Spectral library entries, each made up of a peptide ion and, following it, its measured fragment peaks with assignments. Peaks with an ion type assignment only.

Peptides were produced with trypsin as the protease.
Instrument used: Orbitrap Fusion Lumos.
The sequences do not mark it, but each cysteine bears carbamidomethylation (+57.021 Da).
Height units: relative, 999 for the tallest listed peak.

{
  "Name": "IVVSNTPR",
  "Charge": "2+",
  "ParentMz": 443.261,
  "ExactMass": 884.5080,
  "moz": [673.361, 185.165, 574.293, 213.160, 772.430, 255.145, 175.119, 487.262, 655.352, 272.171, 656.335, 171.149, 158.092, 373.219, 557.264, 356.192, 556.286, 402.196, 187.108, 470.235, 199.144],
  "height": [999, 506, 369, 207, 169, 88, 83, 62, 51, 42, 32, 28, 21, 20, 15, 14, 13, 12, 12, 12, 10],
  "label": ["y6", "a2", "y5", "b2", "y7", "y2-NH3", "y1", "y4", "y6-H2O", "y2", "y6-NH3", "int. VV-CO", "y1-NH3", "y3", "y5-NH3", "y3-NH3", "y5-H2O", "int. VSNT", "int. VS", "y4-NH3", "int. VV"]
}
Confidence: very high

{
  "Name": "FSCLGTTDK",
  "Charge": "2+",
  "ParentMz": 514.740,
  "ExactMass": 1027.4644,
  "moz": [120.081, 881.399, 521.255, 794.369, 1028.471, 634.338, 207.113, 147.113, 377.127, 133.043, 129.102, 235.106, 363.187, 130.086, 262.141, 503.247, 863.389, 505.732, 777.346, 395.138],
  "height": [999, 600, 552, 484, 355, 349, 317, 197, 181, 179, 154, 136, 115, 100, 94, 72, 66, 64, 60, 57],
  "label": ["immonium F", "y8", "y5", "y7", "p", "y6", "a2", "y1", "b3-H2O", "immonium C(cam)", "y1-H2O", "b2", "y3", "y1-NH3", "y2", "y5-H2O", "y8-H2O", "p-H2O++", "y7-NH3", "b3"]
}
Confidence: very high